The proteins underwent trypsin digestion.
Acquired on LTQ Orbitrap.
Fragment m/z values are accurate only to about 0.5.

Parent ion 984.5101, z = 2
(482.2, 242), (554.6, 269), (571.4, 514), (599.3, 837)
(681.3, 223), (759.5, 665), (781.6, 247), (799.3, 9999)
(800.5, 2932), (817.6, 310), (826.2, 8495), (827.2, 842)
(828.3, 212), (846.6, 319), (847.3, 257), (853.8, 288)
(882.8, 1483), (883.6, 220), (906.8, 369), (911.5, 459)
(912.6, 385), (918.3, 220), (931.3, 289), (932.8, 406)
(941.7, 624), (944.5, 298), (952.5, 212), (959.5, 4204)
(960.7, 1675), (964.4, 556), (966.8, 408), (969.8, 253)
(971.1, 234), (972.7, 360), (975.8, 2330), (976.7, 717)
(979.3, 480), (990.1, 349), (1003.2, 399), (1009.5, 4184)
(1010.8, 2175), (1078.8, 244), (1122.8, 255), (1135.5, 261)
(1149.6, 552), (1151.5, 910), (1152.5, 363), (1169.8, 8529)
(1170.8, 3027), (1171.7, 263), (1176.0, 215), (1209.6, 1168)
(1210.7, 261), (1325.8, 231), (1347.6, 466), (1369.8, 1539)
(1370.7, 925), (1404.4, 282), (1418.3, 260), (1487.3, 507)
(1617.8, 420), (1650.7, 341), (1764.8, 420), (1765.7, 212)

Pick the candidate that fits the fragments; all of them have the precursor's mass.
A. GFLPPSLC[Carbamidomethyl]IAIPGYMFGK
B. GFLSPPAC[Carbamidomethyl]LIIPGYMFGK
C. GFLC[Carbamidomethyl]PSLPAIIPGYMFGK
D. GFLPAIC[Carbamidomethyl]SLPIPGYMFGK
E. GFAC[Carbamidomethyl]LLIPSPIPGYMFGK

D fits best.

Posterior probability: 0.99
Fragment matches: y4 = 482.2; y7 = 799.3; y9 = 1009.5; y11 = 1209.6; y12 = 1369.8; y15++ = 826.2; y16++ = 882.8; b6 = 599.3; b7 = 759.5; b9 = 959.5; b11 = 1169.8; b15 = 1617.8; b16 = 1764.8; a6 = 571.4; precursor-H2O++ = 975.8; y7 M+1 = 800.5; b9 M+1 = 960.7; b11 M+1 = 1170.8; y11 M+1 = 1210.7; y12 M+1 = 1370.7; b16 M+1 = 1765.7